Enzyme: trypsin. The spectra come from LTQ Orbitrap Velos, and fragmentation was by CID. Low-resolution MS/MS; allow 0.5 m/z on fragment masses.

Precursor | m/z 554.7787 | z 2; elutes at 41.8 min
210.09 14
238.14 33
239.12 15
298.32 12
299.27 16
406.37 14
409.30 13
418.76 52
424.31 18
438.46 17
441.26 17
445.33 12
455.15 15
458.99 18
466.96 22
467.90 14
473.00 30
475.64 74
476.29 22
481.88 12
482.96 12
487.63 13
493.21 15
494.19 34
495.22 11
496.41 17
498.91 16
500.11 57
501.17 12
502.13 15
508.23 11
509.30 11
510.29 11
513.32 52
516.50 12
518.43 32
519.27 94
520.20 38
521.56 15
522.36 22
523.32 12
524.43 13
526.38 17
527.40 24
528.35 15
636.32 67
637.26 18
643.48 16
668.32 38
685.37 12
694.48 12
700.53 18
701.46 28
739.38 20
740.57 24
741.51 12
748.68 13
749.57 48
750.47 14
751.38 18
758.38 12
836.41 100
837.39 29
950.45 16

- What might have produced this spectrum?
  SANPAMQLDR(+6) - fairly high

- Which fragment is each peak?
  y3 = 409.30 | y7^2 = 418.76 | b5 = 441.26 | y8^2 = 475.64 | y5 = 668.32 | y6 = 739.38 | y7 = 836.41 | y7 isotope = 837.39 | y8 = 950.45

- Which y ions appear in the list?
  y3, y5, y6, y7 and y8.

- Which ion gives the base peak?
  mz=836.41; ion=y7; description=the last 7 residues (PAMQLDR), charge 1+

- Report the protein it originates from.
  Peflin (PEF1, Q9UBV8), residues 233 to 242.